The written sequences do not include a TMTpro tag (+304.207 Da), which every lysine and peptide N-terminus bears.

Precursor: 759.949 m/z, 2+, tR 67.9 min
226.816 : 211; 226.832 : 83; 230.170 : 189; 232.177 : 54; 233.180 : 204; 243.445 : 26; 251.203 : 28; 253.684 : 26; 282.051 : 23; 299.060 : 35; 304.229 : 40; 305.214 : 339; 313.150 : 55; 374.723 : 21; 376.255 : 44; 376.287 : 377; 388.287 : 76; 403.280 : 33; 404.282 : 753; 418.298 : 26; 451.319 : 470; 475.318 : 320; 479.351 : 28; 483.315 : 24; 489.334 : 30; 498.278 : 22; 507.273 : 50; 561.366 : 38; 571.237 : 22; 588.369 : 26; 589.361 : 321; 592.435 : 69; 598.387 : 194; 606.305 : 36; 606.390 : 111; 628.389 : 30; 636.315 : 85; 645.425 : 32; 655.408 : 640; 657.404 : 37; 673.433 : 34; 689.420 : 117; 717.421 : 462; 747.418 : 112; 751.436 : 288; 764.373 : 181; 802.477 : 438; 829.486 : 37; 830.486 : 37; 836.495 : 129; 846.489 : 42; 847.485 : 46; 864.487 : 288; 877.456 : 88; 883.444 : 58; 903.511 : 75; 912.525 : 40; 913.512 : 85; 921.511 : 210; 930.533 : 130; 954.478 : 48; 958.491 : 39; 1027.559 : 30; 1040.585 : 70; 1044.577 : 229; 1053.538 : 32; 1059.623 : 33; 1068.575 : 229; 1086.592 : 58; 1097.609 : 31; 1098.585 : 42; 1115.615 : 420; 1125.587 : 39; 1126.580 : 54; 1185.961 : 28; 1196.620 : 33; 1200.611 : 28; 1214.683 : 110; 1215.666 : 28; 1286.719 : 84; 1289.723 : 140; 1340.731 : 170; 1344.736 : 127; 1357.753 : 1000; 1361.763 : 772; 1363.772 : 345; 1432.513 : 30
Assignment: VANQFGFK
How sure: 0.99
Formula: C59[13C]14H113N13[15N]4O17; Cleavages seen: 7 of 7; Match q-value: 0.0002; Protein: Ferric uptake regulation protein (fur, Q6MKF0); Position in protein: 138-145; Taxon: Bdellovibrio bacteriovorus; Residues the ladder does not order: none
Ion assignments: tag ion = 305.214 | a1 = 376.287 | b1 = 404.282 | y1 = 451.319 | b2 = 475.318 | a3 = 561.366 | b3 = 589.361 | y2 = 598.387 | y3 = 655.408 | a4 = 689.420 | b4 = 717.421 | prec-NH3(2+) = 751.436 | y4 = 802.477 | a5 = 836.495 | b5 = 864.487 | y5-NH3 = 913.512 | b6 = 921.511 | y5 = 930.533 | y6-NH3 = 1027.559 | a7 = 1040.585 | y6 = 1044.577 | b7 = 1068.575 | y7-NH3 = 1098.585 | y7 = 1115.615

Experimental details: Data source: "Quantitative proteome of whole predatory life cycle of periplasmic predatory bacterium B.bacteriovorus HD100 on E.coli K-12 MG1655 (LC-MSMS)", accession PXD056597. The sample under study is from Bdellovibrio bacteriovorus HD100. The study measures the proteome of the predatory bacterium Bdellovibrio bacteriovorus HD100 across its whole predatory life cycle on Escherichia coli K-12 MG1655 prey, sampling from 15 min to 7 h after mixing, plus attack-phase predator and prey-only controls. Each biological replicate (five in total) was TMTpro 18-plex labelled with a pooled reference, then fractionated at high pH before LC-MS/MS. The sample: strain: HD100 and K-12 MG1655; material: cell pellet; genotype: wild type; medium: Ca/HEPES buffer. Protease for the digest: trypsin. Acquisition instrument: Orbitrap Fusion Lumos.